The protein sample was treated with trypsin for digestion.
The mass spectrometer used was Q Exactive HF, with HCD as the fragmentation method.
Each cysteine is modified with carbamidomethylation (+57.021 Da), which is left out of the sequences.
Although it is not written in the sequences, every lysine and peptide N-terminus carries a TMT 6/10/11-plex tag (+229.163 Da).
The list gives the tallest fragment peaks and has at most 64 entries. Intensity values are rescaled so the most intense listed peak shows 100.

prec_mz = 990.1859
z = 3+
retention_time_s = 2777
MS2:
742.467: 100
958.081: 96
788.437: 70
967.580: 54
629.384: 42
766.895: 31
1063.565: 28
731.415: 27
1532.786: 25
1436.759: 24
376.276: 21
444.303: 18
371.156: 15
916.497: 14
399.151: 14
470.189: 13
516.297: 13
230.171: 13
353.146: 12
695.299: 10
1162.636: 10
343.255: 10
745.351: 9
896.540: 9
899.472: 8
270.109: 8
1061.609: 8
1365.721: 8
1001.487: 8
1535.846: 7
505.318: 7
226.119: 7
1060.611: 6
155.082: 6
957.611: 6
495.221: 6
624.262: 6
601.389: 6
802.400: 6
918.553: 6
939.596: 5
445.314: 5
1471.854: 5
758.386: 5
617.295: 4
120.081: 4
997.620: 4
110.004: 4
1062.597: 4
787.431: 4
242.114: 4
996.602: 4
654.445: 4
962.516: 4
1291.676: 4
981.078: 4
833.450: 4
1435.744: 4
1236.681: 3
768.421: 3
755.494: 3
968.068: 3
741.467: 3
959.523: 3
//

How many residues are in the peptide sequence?
The peptide is 26 residues long.

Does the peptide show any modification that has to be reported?
None to report.

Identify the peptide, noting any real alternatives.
{"GASAILPGAPGDEAPGSEVFQGPEEK": "99%"}

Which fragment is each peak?
- y1, 376.276
- y2, 505.318
- y4, 731.415
- y5, 788.437
- y6, 916.497
- y7, 1063.565
- y8, 1162.636
- y9, 1291.676
- y12, 1532.786
- y12(2+), 766.895
- y17(2+), 1001.487
- b4, 516.297
- b5, 629.384
- b6, 742.467
- b8, 896.540
- b9, 967.580
- b12, 1236.681
- b13, 1365.721
- b14, 1436.759
- y6-NH3, 899.472
- y12-NH3(2+), 758.386
- a5, 601.389
- int(PG), 155.082
- int(PGA), 226.119
- int(PGS), 242.114
- int(PGD), 270.109
- int(PGSE), 371.156
- int(PGDE), 399.151
- int(PGDEA), 470.189
- int(PGAPGD), 495.221
- int(PGSEVF), 617.295
- immonium F, 120.081
- intact tag, 230.171

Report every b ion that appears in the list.
b4, b5, b6, b8, b9, b12, b13 and b14.